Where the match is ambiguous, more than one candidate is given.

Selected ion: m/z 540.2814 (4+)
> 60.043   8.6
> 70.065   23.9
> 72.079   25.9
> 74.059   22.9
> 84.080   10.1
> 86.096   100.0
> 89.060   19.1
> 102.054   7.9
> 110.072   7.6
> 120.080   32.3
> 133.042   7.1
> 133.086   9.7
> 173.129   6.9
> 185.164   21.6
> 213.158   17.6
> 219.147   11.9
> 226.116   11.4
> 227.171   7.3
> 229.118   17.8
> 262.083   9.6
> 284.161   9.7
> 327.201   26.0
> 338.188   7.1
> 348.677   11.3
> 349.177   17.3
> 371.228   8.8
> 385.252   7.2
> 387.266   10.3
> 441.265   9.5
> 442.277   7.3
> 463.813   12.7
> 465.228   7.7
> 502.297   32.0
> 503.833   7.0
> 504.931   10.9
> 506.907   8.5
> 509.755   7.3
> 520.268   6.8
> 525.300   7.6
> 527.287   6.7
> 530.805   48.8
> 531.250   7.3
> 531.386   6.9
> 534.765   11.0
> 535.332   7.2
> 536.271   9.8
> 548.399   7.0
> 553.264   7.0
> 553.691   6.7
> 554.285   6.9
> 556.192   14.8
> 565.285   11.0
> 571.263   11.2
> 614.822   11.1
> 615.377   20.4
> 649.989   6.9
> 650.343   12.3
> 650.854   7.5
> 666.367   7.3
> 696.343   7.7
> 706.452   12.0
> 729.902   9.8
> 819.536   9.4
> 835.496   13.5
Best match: LVLDLSC(cam)EVSLLKSEC(cam)HR
Estimated confidence: 90%
PTMs: carbamidomethylation on C7 and carbamidomethylation on C16
Calculated monoisotopic mass: 2157.0922 Da
Error: +2.0 ppm
Backbone bonds with an ion: 5 of 17
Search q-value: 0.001
Protein match: Zona pellucida binding protein (ZPBP, A0A3Q2GWC0)
Protein positions: 333-350
Organism: Equus caballus
Residues whose order the peaks leave open: L1-V2, L3-D4, L5-E8, S10-L11, L12-R18
Assignments:
60.043,immonium S
72.079,immonium V
84.080,immonium K-NH3
86.096,immonium L/I
102.054,immonium E
110.072,immonium H
133.042,immonium C(cam)
185.164,a2
213.158,b2
441.265,b4
465.228,y7^2
565.285,y9^2
614.822,y10^2

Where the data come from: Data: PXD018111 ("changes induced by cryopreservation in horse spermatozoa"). Source organism: Equus caballus. Sample conditions: material: spermatozoa; method: UHPLC-Q-TOF MS/MS, positive mode. The peptides result from digestion with trypsin. The method of fragmentation was CID.